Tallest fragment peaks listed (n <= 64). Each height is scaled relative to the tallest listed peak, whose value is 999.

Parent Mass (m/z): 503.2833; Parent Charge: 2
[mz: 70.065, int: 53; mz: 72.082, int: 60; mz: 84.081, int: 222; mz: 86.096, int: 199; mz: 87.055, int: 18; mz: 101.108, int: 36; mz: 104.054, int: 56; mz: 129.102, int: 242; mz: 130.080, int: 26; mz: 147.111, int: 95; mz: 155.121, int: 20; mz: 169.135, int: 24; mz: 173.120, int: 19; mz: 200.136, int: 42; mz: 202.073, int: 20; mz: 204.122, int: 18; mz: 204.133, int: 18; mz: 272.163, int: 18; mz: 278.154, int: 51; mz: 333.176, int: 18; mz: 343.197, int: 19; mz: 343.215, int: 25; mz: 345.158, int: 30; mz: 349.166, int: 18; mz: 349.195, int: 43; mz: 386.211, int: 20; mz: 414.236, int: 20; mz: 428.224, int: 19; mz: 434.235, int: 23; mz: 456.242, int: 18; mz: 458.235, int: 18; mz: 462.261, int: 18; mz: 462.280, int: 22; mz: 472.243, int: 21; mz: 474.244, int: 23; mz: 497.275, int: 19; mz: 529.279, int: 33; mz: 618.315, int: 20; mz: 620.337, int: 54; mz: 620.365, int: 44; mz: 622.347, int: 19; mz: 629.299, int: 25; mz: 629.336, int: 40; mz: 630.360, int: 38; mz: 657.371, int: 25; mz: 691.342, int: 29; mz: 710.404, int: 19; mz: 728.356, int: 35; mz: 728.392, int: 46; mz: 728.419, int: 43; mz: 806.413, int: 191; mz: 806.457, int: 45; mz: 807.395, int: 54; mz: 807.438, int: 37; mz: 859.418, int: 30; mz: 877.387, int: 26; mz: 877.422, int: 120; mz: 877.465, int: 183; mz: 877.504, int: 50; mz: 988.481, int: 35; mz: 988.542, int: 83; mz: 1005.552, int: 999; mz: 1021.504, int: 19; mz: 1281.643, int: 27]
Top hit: KAWSALAMK
Confidence: firm, 99%
Next best: n/a
PTMs: none
Molecular formula: C46H76N12O11S
Monoisotopic mass: 1004.5477 Da
Mass error: +4.3 ppm
Share of listed intensity explained: 67%
Species: Limosilactobacillus reuteri
Residues whose order the peaks leave open: S4-A5
Ion assignments: imm(K-NH3) 84.081 | imm(L/I) 86.096 | a1 101.108 | imm(M) 104.054 | y1-H2O 129.102 | y1 147.111 | b2 200.136 | internal-SAL 272.163 | y2 278.154 | internal-SALA 343.197 | internal-AWS 345.158 | y3 349.195 | b3 386.211 | b4-NH3 456.242 | internal-WSAL 458.235 | y4 462.280 | y6 620.337 | b6 657.371 | b7-H2O 710.404 | b7 728.419 | y7 806.413 | b8 859.418 | y8 877.465 | precursor 1005.552

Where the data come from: Experimental condition: organism: Lactobacillus reuteri; strain: ATCC 23272; material: cell pellet; time: 60 h growth; medium: MRS broth, anaerobic. Protein cleavage by trypsin. The mass spectrometer was TripleTOF 5600.